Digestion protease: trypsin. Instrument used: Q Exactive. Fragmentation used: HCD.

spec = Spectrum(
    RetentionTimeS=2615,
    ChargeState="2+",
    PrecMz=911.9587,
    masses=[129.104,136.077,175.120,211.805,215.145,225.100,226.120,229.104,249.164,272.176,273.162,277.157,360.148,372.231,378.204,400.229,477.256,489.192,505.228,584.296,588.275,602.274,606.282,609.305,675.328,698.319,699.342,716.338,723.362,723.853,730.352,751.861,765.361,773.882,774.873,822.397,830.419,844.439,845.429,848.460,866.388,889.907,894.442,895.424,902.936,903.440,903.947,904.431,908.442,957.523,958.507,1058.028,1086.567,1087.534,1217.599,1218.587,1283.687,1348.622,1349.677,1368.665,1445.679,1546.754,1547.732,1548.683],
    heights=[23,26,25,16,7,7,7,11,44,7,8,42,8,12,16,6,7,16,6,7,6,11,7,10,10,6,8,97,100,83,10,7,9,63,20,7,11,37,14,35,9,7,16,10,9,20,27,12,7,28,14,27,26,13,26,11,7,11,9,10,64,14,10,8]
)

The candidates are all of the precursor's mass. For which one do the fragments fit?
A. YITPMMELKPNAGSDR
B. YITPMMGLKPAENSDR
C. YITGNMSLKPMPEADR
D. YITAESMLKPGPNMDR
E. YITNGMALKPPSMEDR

A, peptide YITPMMELKPNAGSDR. Count of matched b and y ions: 17 for A, 12 for B, 7 for C, 7 for D and 7 for E.

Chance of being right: 0.99
Explained peaks:
imm. Y	136.077
y1	175.120
int PM	229.104
a2	249.164
b2	277.157
y3-NH3	360.148
b3	378.204
y5	505.228
b5-H2O	588.275
int PMMEL	602.274
y11++	609.305
y7-H2O	698.319
y7	716.338
y13++	723.362
b13++	723.853
y14-NH3++	765.361
y14++	773.882
y15++	830.419
y8	844.439
b7	866.388
p-H2O++	902.936
p-NH3++	903.440
p-NH3++ 13C	903.947
y9	957.523
y10	1086.567
y11	1217.599
y12	1348.622
y13	1445.679
y14	1546.754